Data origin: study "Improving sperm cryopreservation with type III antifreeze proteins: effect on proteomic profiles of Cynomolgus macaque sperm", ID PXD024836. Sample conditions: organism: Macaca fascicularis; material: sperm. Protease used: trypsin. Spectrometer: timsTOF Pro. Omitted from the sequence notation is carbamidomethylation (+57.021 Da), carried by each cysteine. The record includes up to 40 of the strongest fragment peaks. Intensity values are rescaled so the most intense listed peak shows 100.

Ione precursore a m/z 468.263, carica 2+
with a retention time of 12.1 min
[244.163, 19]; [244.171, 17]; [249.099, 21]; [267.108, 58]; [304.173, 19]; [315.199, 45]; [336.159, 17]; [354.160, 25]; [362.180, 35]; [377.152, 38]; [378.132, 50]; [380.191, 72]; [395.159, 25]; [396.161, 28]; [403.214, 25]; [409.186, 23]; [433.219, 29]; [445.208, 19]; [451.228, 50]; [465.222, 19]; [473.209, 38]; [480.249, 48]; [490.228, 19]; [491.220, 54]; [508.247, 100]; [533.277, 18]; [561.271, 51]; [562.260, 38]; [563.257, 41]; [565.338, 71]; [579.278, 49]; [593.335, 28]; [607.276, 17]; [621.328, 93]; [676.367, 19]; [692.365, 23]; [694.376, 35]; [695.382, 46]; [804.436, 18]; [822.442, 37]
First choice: LQEHLAPK
Confidence in the match: almost certain, 99%
Elemental formula: C42H70N12O12 | Calculated mass: 934.5236 Da | Order not shown by the fragments: P7-K8
Fragment matches: [(244.16, "y2"), (315.20, "y3"), (565.34, "y5"), (694.38, "y6"), (822.44, "y7"), (508.25, "b4"), (621.33, "b5"), (692.37, "b6"), (676.37, "y6-H2O"), (354.16, "b3-NH3"), (491.22, "b4-NH3"), (480.25, "a4"), (593.34, "a5"), (362.18, "internal-EHL-H2O"), (377.15, "internal-QEH-H2O"), (380.19, "internal-EHL"), (395.16, "internal-QEH"), (451.23, "internal-EHLA")]